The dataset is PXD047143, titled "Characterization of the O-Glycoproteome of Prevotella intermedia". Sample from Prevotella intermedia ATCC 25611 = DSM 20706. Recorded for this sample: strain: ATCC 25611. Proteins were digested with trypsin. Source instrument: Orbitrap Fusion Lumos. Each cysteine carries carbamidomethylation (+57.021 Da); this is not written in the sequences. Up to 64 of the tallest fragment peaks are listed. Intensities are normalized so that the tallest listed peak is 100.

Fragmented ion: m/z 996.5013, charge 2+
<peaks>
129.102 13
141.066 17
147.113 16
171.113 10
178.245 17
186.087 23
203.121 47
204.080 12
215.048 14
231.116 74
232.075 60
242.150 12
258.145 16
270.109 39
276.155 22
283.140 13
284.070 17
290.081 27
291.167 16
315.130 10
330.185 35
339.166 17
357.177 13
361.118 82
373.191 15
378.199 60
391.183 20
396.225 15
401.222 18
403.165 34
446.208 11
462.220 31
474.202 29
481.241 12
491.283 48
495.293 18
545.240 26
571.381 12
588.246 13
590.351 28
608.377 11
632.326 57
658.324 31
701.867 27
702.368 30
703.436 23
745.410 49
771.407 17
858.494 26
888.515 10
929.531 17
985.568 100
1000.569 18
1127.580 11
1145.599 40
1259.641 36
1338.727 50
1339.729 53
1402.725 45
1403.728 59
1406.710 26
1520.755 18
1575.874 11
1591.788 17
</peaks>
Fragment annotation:
| m/z | ion |
|---|---|
| 147.113 | y1 |
| 291.167 | y3 |
| 378.199 | y4 |
| 491.283 | y5 |
| 590.351 | y6 |
| 703.436 | y7 |
| 888.515 | y9 |
| 985.568 | y10 |
| 1145.599 | y11 |
| 1259.641 | y12 |
| 1406.710 | y13 |
| 1520.755 | y14 |
| 1591.788 | y15 |
| 231.116 | b2 |
| 330.185 | b3 |
| 401.222 | b4 |
| 129.102 | y1-H2O |
| 1127.580 | y11-H2O |
| 203.121 | a2 |
| 242.150 | internal VAA |
| 258.145 | internal ISG |
| 283.140 | internal PGQ |
| 396.225 | internal PGQL |
| 495.293 | internal PGQLV |
| 608.377 | internal PGQLVI |
Likeliest peptide: MVVAANFNCPGQLVISGSK (confidence 0.99)
Theoretical neutral mass: 1990.9969 Da
Intensity explained: 40%
Cleavages seen: 15 of 18
From protein: Malonyl CoA-acyl carrier protein transacylase (fabD, A0A0H5B1Y7)
Protein's organism: Prevotella intermedia
Observed mass: 1990.988 Da
Residues the ladder does not order: M1-V2, G11-Q12, G17-S18
Probable co-eluting peptide: ACELNPGTM[Oxidation]AAIIGLADEK (2+), giving b2 232.075, y2 276.155, b3 361.118, y3 391.183, y4 462.220, b4 474.202, b5 588.246, y6 632.326, y7 745.410, y8 858.494, y9 929.531, y10 1000.569, y14 1402.725